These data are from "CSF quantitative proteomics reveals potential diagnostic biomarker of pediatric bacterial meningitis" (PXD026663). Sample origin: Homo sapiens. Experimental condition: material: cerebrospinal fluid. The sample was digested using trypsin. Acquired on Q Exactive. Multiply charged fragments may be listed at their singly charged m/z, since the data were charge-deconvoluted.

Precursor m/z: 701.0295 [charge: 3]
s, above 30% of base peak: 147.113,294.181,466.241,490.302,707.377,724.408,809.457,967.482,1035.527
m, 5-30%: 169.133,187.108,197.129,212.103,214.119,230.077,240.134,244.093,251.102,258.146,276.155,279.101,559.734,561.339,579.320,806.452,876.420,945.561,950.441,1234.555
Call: [+57.0215]-ATVHIQVNDVNEYAPVFK
Confidence: favoured
Peak identities:
147.113 → y1
197.129 → y3^2
212.103 → b2-18
214.119 → int. VN
230.077 → int. ND
244.093 → int. NE
294.181 → y2
466.241 → b4
490.302 → y4
561.339 → y5
579.320 → b5
707.377 → b6
724.408 → y6
806.452 → b7
967.482 → y8
1035.527 → b9